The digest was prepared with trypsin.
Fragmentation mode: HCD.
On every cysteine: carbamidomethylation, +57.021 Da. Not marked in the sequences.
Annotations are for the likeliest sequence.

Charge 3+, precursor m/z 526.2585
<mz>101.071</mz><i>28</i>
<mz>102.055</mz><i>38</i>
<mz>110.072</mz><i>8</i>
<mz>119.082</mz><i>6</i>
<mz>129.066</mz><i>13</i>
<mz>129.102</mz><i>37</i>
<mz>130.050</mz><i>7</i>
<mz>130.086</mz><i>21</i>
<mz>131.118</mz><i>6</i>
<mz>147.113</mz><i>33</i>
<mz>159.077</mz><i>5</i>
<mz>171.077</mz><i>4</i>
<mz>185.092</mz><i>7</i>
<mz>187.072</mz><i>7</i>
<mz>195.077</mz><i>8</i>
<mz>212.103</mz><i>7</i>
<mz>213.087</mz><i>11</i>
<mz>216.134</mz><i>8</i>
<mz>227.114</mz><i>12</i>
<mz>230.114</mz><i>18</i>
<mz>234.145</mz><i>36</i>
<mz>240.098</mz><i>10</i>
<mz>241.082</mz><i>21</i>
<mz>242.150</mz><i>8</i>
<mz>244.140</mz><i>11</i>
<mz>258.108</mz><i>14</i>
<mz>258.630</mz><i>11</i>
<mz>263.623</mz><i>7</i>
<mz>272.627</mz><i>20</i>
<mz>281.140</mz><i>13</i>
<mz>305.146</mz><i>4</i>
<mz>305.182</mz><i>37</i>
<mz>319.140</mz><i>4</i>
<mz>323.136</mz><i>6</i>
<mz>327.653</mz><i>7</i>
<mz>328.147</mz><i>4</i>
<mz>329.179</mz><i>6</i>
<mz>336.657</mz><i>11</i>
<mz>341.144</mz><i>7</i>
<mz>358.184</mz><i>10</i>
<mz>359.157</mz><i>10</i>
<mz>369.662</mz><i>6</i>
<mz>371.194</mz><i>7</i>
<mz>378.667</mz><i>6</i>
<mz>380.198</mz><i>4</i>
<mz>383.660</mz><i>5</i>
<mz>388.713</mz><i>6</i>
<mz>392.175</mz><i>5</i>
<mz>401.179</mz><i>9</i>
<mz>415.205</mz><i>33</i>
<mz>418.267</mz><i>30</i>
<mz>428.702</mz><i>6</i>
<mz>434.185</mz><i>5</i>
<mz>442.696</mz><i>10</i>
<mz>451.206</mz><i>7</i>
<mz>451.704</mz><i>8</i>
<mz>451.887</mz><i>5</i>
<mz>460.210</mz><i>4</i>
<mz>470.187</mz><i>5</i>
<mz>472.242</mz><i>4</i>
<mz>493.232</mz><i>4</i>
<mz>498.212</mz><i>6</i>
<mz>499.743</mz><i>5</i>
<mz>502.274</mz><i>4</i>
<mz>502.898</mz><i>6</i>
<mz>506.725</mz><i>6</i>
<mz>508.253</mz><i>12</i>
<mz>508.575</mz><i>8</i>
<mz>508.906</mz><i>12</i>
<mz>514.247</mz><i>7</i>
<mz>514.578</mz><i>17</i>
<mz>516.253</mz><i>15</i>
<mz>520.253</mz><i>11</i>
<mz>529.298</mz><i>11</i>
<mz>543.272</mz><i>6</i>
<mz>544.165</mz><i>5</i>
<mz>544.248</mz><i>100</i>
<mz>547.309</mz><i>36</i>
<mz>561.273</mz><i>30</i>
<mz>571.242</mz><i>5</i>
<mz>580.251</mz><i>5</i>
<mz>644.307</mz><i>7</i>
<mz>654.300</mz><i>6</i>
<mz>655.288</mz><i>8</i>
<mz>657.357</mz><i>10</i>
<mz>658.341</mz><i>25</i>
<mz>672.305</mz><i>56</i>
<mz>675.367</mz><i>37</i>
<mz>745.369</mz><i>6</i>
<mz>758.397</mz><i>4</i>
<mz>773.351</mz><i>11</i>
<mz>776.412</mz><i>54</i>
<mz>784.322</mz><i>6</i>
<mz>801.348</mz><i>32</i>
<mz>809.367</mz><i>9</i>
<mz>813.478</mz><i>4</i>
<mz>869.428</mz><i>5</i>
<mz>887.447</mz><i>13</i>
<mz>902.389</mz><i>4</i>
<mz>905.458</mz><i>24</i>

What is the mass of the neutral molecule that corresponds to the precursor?
By the relation M = (m/z − 1.00728) × 3, M is 1575.754 Da.

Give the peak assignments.
147.113 y1 +K, 234.145 y2 +S, 305.182 y3 +A, 418.267 y4 +L, 547.309 y5 +E, 675.367 y6 +Q, 776.412 y7 +T, 388.713 y7^2, 905.458 y8 +E, 745.369 y14^2, 244.140 b2 +SR, 358.184 b4 +GG, 415.205 b5 +G, 544.248 b6 +E, 272.627 b6^2, 672.305 b7 +Q, 336.657 b7^2, 801.348 b8 +E, 401.179 b8^2, 902.389 b9 +T, 451.704 b9^2, 580.251 b11^2 +QE, 129.102 y1-18, 130.086 y1-17, 216.134 y2-18, 529.298 y5-18, 657.357 y6-18, 658.341 y6-17, 329.179 y6-18^2, 380.198 y7-17^2, 887.447 y8-18, 508.253 y9-18^2, 227.114 b2-17, 263.623 b6-18^2, 654.300 b7-18, 327.653 b7-18^2, 328.147 b7-17^2, 784.322 b8-17, 392.175 b8-18^2, 442.696 b9-18^2, 506.725 b10-18^2, 571.242 b11-18^2, 516.253 a6, 644.307 a7, 773.351 a8, 520.253 precursor-18^3, 159.077 int(AS), 187.072 int(GE), 212.103 int(TQ-18), 230.114 int(TQ), 240.098 int(EQ-18), 258.108 int(EQ), 341.144 int(QET-18), 359.157 int(QET), 371.194 int(QEL), 472.242 int(TQEL), 101.071 Imm-Q, 102.055 Imm-E

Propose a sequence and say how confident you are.
SRGGGEQETQELASK (confident, 99%)

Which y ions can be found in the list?
y1, y2, y3, y4, y5, y6, y7, y8 and y14.

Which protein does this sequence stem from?
Transcriptional regulator protein Pur-beta (PURB, Q96QR8), residues 23 to 37.

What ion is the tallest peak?
That peak, m/z 544.248, is b6: the first 6 residues (SRGGGE), charge 1+.